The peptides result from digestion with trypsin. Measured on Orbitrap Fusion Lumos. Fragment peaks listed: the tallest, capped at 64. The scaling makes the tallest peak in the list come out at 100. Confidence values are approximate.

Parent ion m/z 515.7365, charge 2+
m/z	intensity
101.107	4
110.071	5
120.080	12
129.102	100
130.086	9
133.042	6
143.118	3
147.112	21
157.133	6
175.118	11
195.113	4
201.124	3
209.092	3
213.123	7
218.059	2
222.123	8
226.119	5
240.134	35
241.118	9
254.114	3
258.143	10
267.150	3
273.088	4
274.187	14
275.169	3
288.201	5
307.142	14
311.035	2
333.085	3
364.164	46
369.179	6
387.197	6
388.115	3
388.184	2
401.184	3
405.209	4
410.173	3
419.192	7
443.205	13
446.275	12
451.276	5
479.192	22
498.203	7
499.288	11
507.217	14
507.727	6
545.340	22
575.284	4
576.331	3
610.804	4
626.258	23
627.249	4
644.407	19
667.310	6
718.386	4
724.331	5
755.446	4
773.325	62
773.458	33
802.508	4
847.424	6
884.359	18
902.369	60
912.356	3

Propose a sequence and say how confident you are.
KEFFDGC(cam)K
Probability: 99%

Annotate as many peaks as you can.
101.11,a(1)
120.08,imm F
129.10,y(1)-H2O
130.09,y(1)-NH3
133.04,imm C(cam)
147.11,y(1)
218.06,GC(cam) internal
240.13,b(2)-H2O
241.12,b(2)-NH3
258.14,b(2)
307.14,y(2)
333.09,DGC(cam) internal
364.16,y(3)
387.20,b(3)-H2O
388.18,b(3)-NH3
405.21,b(3)
479.19,y(4)
507.22,parent-NH3²⁺
626.26,y(5)
667.31,b(5)
724.33,b(6)
773.33,y(6)
884.36,b(7)
902.37,y(7)